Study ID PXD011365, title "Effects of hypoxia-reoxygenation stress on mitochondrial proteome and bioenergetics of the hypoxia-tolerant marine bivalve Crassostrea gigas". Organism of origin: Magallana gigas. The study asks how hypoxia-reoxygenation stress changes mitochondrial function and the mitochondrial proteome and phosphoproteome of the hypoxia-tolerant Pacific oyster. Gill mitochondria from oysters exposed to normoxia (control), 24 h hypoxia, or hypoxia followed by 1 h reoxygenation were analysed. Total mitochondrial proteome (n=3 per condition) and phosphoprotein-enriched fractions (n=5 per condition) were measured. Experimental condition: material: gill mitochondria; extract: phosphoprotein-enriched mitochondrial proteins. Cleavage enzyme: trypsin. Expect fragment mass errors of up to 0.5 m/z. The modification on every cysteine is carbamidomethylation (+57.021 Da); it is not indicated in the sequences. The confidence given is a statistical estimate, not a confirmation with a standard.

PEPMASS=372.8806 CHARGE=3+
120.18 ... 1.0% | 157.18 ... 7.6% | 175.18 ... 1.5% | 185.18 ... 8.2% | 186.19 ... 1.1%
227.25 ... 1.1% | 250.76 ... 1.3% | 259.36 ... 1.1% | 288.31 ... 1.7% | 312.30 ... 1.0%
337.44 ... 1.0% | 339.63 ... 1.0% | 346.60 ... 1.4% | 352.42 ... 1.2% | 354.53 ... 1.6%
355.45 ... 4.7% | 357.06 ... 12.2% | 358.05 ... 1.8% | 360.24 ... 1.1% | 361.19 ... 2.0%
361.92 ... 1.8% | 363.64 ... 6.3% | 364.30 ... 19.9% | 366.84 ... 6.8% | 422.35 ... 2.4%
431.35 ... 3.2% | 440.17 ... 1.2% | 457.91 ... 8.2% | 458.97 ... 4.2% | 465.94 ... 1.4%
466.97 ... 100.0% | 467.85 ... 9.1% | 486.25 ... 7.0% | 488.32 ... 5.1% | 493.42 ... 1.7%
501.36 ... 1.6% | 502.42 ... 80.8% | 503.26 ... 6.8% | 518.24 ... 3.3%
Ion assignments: [(518.24, "y4"), (431.35, "y7^2+"), (466.97, "y8^2+"), (502.42, "y9^2+"), (185.18, "b2"), (486.25, "b5"), (457.91, "y8-H2O^2+"), (157.18, "a2"), (357.06, "a4")]
Best candidate: LAAETIENKK
Reliability: 99%
Competing matches: n/a
Modifications: none
Matched intensity: 71%
Taxon: Magallana gigas
Stretches of unproven order: E4-T5, E7-K10